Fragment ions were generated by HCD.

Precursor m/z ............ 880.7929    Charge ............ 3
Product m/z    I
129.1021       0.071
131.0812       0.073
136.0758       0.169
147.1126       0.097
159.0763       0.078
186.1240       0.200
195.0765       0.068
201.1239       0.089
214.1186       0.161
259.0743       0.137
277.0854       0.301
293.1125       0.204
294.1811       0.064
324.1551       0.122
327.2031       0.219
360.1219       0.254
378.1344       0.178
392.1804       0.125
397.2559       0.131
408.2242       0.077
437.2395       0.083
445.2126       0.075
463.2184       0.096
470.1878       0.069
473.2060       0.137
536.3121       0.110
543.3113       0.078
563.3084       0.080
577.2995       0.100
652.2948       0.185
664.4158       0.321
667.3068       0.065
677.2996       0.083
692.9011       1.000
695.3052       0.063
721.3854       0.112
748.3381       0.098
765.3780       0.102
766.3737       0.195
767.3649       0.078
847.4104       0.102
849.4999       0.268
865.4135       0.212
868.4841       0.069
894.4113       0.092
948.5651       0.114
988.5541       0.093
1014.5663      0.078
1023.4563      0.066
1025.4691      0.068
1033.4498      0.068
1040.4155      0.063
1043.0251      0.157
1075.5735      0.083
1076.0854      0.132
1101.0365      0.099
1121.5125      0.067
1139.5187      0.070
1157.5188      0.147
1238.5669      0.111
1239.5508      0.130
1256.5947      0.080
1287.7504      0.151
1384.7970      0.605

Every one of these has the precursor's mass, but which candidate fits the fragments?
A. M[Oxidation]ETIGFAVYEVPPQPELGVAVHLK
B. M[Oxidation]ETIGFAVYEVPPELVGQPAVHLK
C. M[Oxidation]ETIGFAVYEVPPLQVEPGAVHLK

B, namely M[Oxidation]ETIGFAVYEVPPELVGQPAVHLK. The number of matched b and y ions is 12 for A, 14 for B and 12 for C.

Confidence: confident
Fragment annotation: 129.1021 = y1-H2O, 136.0758 = immonium Y, 147.1126 = y1, 259.0743 = b2-H2O, 277.0854 = b2, 293.1125 = YE internal, 294.1811 = VPP internal, 324.1551 = PPE internal, 360.1219 = b3-H2O, 378.1344 = b3, 392.1804 = VYE internal, 397.2559 = y3, 437.2395 = PPEL internal, 463.2184 = AVYE internal, 473.2060 = b4-H2O, 536.3121 = PPELV internal, 664.4158 = y6, 677.2996 = b6-H2O, 692.9011 = y13++, 695.3052 = b6, 748.3381 = b7-H2O, 847.4104 = b8-H2O, 849.4999 = y8, 865.4135 = b8, 948.5651 = y9, 1139.5187 = b10-H2O, 1157.5188 = b10, 1238.5669 = b11-H2O, 1256.5947 = b11, 1287.7504 = y12, 1384.7970 = y13